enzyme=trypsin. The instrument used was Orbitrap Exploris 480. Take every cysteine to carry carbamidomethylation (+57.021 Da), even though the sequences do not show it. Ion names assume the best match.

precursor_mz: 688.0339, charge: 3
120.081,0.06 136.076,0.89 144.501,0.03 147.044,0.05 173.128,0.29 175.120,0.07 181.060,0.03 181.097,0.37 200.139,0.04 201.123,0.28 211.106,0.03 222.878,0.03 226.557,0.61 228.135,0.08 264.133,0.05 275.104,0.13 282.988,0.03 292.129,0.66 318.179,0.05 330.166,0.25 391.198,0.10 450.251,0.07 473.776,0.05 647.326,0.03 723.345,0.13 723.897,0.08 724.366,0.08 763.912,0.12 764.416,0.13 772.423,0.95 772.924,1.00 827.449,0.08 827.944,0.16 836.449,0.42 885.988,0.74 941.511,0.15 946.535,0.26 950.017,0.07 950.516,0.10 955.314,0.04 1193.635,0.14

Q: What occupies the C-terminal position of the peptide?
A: It is arginine (R).

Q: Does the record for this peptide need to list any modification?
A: Nope.

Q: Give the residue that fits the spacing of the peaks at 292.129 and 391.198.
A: The residue mass of valine (V) is 99.068, which matches the gap of 99.069.

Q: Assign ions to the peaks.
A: 772.924 -> y14++ iso1 | 772.423 -> y14++ | 136.076 -> Imm-Y | 885.988 -> y16++ | 292.129 -> b2 | 836.449 -> y15++ | 827.944 -> y15-NH3++ | 941.511 -> y17-NH3++ | 1193.635 -> y11 | 764.416 -> y14-NH3++ iso1 | 723.345 -> y7 | 275.104 -> b2-NH3 | 763.912 -> y14-NH3++ | 950.516 -> y17++ iso1 | 391.198 -> b3 | 228.135 -> internal QV | 723.897 -> y13++ | 827.449 -> y15-H2O++ | 175.120 -> y1 | 950.017 -> y17++ | 450.251 -> y4 | 120.081 -> Imm-F | 264.133 -> a2 | 200.139 -> internal QV-CO

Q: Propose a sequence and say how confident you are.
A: YQVQPPRPFILGSEFAGR
ID confidence: 99%

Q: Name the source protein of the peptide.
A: NAD-binding protein (FOMPIDRAFT_159638, S8FUZ9, Fomitopsis schrenkii), residues 52 to 69.

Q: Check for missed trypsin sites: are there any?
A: Missed cleavages: none.

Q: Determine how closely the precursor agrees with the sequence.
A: The error is +0.1 ppm relative to the theoretical m/z of 688.0338.